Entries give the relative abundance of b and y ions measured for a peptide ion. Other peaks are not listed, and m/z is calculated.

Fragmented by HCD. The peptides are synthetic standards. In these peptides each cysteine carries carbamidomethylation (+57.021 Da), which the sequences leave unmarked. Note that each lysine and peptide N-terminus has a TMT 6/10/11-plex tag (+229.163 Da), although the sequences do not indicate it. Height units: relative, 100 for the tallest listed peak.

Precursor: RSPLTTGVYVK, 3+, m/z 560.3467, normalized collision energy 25
237.16 4 b(2)(2+)
319.71 17 y(3)(2+)
342.22 6 b(4)(2+)
369.24 3 y(4)(2+)
376.28 54 y(1)
392.75 12 b(5)(2+)
443.27 22 b(6)(2+)
471.78 28 b(7)(2+)
475.34 63 y(2)
521.32 100 b(8)(2+)
602.85 70 b(9)(2+)
603.87 14 y(9)(2+)
638.41 91 y(3)
652.38 31 b(10)(2+)
737.48 10 y(4)
784.49 5 b(5)
794.50 16 y(5)
885.54 6 b(6)
895.55 6 y(6)
942.56 7 b(7)
996.59 5 y(7)
1041.63 18 b(8)
1206.73 4 y(9)

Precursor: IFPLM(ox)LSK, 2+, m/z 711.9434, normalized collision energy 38
343.25 100 b(1)
376.28 21 y(1)
463.31 28 y(2)
467.29 5 y(6)(2+)
490.32 75 b(2)
540.82 5 y(7)(2+)
576.39 19 y(3)
587.38 3 b(3)
700.46 11 b(4)
723.43 5 y(4)
836.51 2 y(5)
847.49 2 b(5)
933.56 11 y(6)
960.58 1 b(6)
1047.61 1 b(7)
1080.63 5 y(7)

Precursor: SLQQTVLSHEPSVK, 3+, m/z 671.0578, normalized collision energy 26
376.28 5 y(1)
463.27 10 y(6)(2+)
612.35 14 b(9)(2+)
612.86 5 y(9)(2+)
659.43 81 y(4)
663.38 10 y(10)(2+)
676.87 100 b(10)(2+)
788.47 14 y(5)
886.52 5 b(6)
999.60 10 b(7)
1086.64 10 b(8)